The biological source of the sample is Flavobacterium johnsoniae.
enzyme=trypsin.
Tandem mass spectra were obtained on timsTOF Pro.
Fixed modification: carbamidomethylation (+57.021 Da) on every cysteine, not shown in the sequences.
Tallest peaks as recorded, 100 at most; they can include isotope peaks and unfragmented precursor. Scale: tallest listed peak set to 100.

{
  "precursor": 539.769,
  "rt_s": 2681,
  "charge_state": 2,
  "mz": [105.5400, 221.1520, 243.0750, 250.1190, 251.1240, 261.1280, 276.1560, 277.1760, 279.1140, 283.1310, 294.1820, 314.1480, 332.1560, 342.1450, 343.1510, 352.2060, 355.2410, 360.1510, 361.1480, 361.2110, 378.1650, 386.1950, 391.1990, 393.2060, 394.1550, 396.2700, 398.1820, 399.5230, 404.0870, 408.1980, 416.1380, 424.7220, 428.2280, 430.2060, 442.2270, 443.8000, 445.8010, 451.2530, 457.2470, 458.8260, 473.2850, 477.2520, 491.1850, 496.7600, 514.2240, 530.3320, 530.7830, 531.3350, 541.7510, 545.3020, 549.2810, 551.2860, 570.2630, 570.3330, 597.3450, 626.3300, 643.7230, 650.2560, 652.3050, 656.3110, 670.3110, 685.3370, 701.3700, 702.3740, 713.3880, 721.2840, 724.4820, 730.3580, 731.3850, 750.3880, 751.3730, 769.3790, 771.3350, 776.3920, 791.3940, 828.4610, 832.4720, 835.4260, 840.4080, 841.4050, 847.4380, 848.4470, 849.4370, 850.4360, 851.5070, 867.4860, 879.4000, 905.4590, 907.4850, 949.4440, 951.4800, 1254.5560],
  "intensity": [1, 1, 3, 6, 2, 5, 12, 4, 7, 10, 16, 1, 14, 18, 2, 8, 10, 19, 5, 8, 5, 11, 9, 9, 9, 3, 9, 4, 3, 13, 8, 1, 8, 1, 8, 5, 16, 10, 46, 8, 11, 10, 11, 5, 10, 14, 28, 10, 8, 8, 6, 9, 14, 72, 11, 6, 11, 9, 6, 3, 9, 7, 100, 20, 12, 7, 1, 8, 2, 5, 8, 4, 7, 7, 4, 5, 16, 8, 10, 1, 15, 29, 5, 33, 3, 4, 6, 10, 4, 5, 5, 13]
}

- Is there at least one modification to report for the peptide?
  Nope.

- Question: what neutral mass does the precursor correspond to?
  The value is 1077.523 Da, the product of (m/z − 1.00728) and 2.

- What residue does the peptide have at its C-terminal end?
  That is lysine (K).

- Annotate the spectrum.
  [(294.1820, "y2 +FK"), (457.2470, "y3 +Y"), (570.3330, "y4 +I"), (701.3700, "y5 +M"), (848.4470, "y6 +F"), (424.7220, "y6++"), (378.1650, "b3 +ETF"), (360.1510, "b3-H2O"), (408.1980, "internal MIY"), (702.3740, "y5 iso1")]

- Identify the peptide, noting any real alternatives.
  ETFMIYFK
Confidence: 99%

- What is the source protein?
  CarboxypepD_reg-like domain-containing protein (SAMN05444388_11198, A0A1M5TEN5), residues 267 to 274 (not unique: other genes encoding it, 1).

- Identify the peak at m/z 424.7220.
  m/z 424.7220 corresponds to y6++, i.e. the last 6 residues (FMIYFK), charge 2+.